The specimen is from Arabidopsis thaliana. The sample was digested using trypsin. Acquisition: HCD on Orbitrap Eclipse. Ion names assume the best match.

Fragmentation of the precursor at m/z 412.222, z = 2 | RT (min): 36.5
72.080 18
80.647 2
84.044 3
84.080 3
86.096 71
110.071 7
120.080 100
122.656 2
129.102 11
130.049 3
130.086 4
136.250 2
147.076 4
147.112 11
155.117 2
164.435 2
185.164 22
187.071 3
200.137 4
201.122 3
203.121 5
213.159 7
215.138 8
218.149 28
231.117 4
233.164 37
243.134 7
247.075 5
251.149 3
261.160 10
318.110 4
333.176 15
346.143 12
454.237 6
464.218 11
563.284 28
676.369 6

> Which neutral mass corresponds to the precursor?
822.429 Da, the result of (m/z minus 1.00728) times 2.

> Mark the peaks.
147.112: y1 | 218.149: y2 | 333.176: y3 | 464.218: y4 | 563.284: y5 | 676.369: y6 | 261.160: b2 | 129.102: y1-18 | 130.086: y1-17 | 200.137: y2-18 | 201.122: y2-17 | 233.164: a2 | 185.164: internal-LV-28 | 187.071: internal-DA | 203.121: internal-VM-28 | 213.159: internal-LV | 231.117: internal-VM | 247.075: internal-MD | 318.110: internal-MDA | 346.143: internal-VMD | 72.080: immonium V | 84.080: immonium K-17 | 86.096: immonium L/I | 120.080: immonium F

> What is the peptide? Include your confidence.
- FLVMDAK, probability 0.99

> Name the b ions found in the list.
b2.

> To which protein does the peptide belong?
Probable carotenoid cleavage dioxygenase 4, chloroplastic (CCD4, O49675), residues 556 to 562; it is shared, with other genes numbering 5.

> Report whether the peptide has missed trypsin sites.
No.